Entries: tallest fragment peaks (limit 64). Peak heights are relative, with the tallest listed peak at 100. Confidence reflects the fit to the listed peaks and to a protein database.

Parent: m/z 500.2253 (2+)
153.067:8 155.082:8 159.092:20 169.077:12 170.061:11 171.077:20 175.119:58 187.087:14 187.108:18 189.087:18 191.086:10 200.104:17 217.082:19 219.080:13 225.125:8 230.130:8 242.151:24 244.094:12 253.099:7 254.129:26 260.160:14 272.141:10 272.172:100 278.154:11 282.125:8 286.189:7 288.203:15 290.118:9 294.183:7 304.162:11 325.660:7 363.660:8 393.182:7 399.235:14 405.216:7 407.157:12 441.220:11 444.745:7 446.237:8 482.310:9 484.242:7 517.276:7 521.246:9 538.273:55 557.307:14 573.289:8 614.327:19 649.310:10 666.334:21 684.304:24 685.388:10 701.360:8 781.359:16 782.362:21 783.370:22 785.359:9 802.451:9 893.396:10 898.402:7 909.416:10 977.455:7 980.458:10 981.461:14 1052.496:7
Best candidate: TDVYQDMK
Probability correct: 90%
Elemental formula: C42H66N10O16S; Theoretical neutral mass: 998.4379 Da; Error: -1.8 ppm; Share of listed intensity explained: 12%; Cleavages seen: 6 of 7; Protein match: Phosphoinositide phospholipase C (plc, I6PEB9); Protein's organism: Chlamydomonas reinhardtii; Measured neutral mass: 998.436 Da; Residues whose order the peaks leave open: M7-K8
Ion assignments:
189.087,a2
217.082,b2
278.154,y2
393.182,y3
521.246,y4
684.304,y5
783.370,y6
898.402,y7

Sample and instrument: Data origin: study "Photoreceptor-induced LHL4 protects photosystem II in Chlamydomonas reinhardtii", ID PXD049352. Material from Chlamydomonas reinhardtii was analysed. The peptides result from digestion with trypsin. The data come from Orbitrap Exploris 480.